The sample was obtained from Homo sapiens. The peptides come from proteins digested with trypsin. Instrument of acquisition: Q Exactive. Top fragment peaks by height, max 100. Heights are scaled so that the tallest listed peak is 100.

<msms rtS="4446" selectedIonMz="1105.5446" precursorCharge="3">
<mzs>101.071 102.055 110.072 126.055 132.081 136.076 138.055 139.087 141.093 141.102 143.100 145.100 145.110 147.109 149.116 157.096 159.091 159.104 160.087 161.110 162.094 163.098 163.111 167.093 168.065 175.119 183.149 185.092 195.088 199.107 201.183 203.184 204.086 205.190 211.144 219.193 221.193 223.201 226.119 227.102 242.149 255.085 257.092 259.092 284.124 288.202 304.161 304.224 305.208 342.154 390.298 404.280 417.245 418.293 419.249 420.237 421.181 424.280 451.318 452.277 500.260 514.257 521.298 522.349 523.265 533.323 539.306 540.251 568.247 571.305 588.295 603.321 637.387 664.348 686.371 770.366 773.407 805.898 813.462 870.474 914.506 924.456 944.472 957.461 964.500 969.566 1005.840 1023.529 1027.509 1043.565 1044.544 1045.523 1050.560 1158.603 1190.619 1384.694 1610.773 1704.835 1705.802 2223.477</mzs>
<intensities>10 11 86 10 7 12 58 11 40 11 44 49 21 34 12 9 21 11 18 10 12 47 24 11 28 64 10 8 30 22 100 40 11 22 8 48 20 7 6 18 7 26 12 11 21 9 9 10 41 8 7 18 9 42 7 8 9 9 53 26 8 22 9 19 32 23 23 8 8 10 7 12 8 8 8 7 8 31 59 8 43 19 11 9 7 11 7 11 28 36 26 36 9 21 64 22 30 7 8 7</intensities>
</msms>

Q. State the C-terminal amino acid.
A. Arginine, symbol R.

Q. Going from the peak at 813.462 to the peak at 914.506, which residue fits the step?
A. Difference 101.044, in line with threonine (T) (residue mass 101.048).

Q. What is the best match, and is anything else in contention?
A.
1. [+304.2054]-FSFSGNTLVSSSADPEGHFETPIWIER: 99%

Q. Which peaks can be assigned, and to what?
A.
immonium E: 102.055
immonium H: 110.072
immonium W: 159.091
y1: 175.119
int ADP: 284.124
y2: 304.161
int GHF: 342.154
y3: 417.245
int PEGH: 421.181
a1: 424.280
b1: 452.277
b2-18: 521.298
b2: 539.306
int PEGHF: 568.247
y4: 603.321
y10^2: 664.348
b3: 686.371
b4: 773.407
y13^2: 805.898
y6: 813.462
y7: 914.506
b6: 944.472
b7-18: 1027.509
y8: 1043.565
b7: 1045.523
b8: 1158.603
y9: 1190.619
y11: 1384.694
y13: 1610.773
b14: 1704.835

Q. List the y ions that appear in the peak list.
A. y1, y2, y3, y4, y6, y7, y8, y9, y10, y11 and y13.